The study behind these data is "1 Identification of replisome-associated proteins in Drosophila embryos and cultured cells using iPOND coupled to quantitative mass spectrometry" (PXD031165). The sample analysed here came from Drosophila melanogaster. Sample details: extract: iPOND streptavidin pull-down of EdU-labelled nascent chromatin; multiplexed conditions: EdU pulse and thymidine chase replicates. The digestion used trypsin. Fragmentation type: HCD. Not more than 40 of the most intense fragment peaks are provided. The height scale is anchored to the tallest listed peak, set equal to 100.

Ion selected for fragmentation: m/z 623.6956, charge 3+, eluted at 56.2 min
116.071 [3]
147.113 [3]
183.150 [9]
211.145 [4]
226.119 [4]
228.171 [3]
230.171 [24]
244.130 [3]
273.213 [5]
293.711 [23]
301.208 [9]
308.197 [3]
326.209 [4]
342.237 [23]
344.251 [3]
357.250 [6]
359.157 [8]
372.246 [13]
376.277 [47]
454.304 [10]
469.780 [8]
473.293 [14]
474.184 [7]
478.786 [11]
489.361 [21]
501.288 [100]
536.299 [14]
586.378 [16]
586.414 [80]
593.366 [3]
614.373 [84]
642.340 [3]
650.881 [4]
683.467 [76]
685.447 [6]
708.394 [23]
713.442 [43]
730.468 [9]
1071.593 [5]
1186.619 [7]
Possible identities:
  AAEIVK(tmt)DDDPPIK(tmt) | 0.99
Chemical formula: C78[13C]8H143N17[15N]2O26
Calculated monoisotopic mass: 1868.0661 Da
Precursor error: -0.6 ppm
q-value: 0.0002
Observed mass: 1868.065 Da
Matched peaks:
| m/z | ion |
|---|---|
| 183.150 | int PI-CO |
| 211.145 | int PI |
| 230.171 | tag ion |
| 244.130 | a3 |
| 293.711 | y3^2+ |
| 308.197 | int PPI |
| 342.237 | y4^2+ |
| 376.277 | y1 |
| 469.780 | b7-H2O^2+ |
| 473.293 | int K(tmt)D |
| 478.786 | b7^2+ |
| 489.361 | y2 |
| 536.299 | b8^2+ |
| 586.414 | y3 |
| 642.340 | b10^2+ |
| 683.467 | y4 |
| 685.447 | int IVK(tmt)D |
| 1071.593 | b8 |
| 1186.619 | b9 |